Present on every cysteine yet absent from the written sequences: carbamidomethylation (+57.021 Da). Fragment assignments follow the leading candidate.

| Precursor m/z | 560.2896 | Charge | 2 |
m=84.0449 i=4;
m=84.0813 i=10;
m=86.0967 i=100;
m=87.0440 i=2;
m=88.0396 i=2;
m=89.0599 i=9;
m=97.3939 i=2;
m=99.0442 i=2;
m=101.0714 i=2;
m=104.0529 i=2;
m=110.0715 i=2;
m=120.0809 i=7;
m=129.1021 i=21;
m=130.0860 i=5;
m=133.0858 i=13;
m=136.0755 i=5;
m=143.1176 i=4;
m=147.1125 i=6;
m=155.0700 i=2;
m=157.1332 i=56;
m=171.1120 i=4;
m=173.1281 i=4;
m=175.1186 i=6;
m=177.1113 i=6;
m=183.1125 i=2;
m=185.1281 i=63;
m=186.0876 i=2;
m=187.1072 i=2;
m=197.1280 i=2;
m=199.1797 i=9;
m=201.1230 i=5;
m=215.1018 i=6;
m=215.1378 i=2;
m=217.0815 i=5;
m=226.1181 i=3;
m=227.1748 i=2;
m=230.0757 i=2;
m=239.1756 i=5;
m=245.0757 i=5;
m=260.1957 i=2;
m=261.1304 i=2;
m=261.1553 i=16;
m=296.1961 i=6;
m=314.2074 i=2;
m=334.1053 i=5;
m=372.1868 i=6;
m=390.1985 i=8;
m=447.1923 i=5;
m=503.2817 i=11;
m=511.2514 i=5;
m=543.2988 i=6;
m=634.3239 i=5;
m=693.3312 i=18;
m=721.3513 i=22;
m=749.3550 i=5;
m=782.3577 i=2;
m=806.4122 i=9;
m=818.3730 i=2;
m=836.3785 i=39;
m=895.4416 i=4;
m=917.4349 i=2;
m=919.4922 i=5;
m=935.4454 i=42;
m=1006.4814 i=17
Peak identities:
  147.1125 y1
  261.1553 y2
  390.1985 y3
  503.2817 y4
  634.3239 y5
  721.3513 y6
  836.3785 y7
  935.4454 y8
  1006.4814 y9
  185.1281 b2
  129.1021 y1-H2O
  130.0860 y1-NH3
  372.1868 y3-H2O
  818.3730 y7-H2O
  917.4349 y8-H2O
  157.1332 a2
  143.1176 int(AV-CO)
  171.1120 int(AV)
  187.1072 int(VD-CO)
  215.1018 int(VD)
  334.1053 int(DSM)
  447.1923 int(DSML)
  84.0449 Imm-E-H2O
  84.0813 Imm-K-NH3
  86.0967 Imm-L/I
  88.0396 Imm-D
  104.0529 Imm-M
Leading candidate: LAVDSMLENK
Probability: 99%
Modified residues: none
Formula: C47H82N12O17S
Theoretical neutral mass: 1118.5642 Da
Error: +0.4 ppm
Source protein: Winged helix-turn-helix domain-containing protein (NEZAVI_LOCUS12064, A0A9P0HJ01)
Position in protein: 270-279
Organism: Nezara viridula
Order taken from the database: none

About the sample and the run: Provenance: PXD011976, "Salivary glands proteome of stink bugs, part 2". The sample originates from Nezara viridula. Sample conditions: material: salivary glands; sex and stage: mature female; extract: soluble protein extract, trypsin digest. Peptides were generated by digestion with trypsin. What were the spectra measured on? Q Exactive Plus.